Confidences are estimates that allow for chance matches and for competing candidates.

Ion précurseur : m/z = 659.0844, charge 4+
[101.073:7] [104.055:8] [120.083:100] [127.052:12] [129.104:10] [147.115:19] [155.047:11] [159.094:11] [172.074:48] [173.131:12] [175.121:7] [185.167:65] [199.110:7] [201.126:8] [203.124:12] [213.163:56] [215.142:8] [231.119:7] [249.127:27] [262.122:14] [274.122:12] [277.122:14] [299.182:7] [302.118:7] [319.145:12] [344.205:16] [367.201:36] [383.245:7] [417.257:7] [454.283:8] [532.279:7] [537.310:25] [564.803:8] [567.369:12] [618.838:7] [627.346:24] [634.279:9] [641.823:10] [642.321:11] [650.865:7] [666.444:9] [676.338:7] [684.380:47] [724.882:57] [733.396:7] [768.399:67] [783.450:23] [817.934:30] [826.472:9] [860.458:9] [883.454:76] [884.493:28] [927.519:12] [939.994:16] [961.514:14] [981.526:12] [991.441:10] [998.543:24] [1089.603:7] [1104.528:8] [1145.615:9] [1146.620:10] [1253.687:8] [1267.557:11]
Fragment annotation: 147.115 [y1]; 383.245 [y3]; 454.283 [y4]; 567.369 [y5]; 666.444 [y6]; 826.472 [y7]; 927.519 [y8]; 1253.687 [y11]; 627.346 [y11^2]; 277.122 [b2]; 1267.557 [b9]; 634.279 [b9^2]; 129.104 [y1-18]; 618.838 [y11-17^2]; 249.127 [a2]; 101.073 [imm(Q)]; 120.083 [imm(F)]; 159.094 [imm(W)]
Possible identities:
1) FEDFRQEWEIPTQTC[+57.0215]VLAHVK | fairly high
Modified residues: carbamidomethylation on C15
Formula: C119H177N31O35S
Calculated mass: 2632.2744 Da
Bond coverage: 10 of 20
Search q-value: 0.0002
From protein: Ethanolamine ammonia-lyase large subunit (eutB, A0AAW9JR96)
Position in protein: 209-229
Species: Carnobacterium maltaromaticum
Measured neutral mass: 2632.308 Da
Order taken from the database: F1-E2, D3-E9, P11-Q13, H19-V20
Likely interfering peptide: GNFNTVFGIGYK [z=2] - 172.074 [b2]; 319.145 [b3]; 367.201 [y3]; 537.310 [y5]; 684.380 [y6]; 783.450 [y7]; 998.543 [y9]; 1145.615 [y10]

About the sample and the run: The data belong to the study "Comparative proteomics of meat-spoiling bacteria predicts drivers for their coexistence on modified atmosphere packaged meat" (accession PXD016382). Conditions of this sample: material: bacterial cells; medium: meat simulation medium; time: exponential growth phase. Proteolytic enzyme: trypsin. The mass spectrometer used was Q Exactive HF-X, with HCD as the fragmentation method.